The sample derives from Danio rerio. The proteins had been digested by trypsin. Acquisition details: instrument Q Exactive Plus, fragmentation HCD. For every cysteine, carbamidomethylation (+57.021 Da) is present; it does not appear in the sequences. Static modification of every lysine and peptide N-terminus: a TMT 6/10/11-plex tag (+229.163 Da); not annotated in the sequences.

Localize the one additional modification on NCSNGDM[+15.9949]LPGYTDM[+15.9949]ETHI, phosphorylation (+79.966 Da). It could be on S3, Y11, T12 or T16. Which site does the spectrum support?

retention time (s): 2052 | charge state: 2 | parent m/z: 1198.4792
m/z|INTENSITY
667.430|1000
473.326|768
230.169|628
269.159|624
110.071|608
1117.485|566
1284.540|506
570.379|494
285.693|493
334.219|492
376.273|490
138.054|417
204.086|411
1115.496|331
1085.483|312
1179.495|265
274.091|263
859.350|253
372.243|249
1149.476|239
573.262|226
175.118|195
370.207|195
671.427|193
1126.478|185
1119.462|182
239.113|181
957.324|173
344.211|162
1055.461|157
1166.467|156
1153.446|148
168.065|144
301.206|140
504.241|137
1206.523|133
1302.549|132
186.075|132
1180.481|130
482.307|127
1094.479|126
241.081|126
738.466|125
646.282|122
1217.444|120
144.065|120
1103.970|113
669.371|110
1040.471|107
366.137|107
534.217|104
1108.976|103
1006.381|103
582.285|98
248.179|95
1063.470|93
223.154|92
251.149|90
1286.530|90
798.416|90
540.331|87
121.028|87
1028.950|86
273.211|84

The modified residue is S3: NCS[+79.9663]NGDM[+15.9949]LPGYTDM[+15.9949]ETHI. Supporting ion data: b6 at 957.324, y10 at 1179.495 and b8 at 1217.444. Fit: S3, not Y11. When tested against b6 at 957.324, y10 at 1179.495 and b8 at 1217.444, the placement at S3 holds and the placement at T12 does not. It is S3, and not T16, that fits y3 at 370.207, b6 at 957.324 and y10 at 1179.495.

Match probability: 0.99
Annotation:
m/z 269.159: y2
m/z 370.207: y3
m/z 646.282: y5
m/z 1179.495: y10
m/z 344.211: b1
m/z 504.241: b2
m/z 957.324: b6
m/z 1217.444: b8
m/z 251.149: y2-H2O
m/z 582.285: y5-CH4SO
m/z 1115.496: y10-CH4SO
m/z 573.262: b3-H3PO4
m/z 859.350: b6-H3PO4
m/z 1006.381: b7-H3PO4
m/z 1119.462: b8-H3PO4
m/z 1153.446: b8-CH4SO
m/z 1149.476: p-H3PO4++
m/z 1166.467: p-CH4SO++
m/z 534.217: internal PGYTD
m/z 110.071: imm(H)
m/z 230.169: whole tag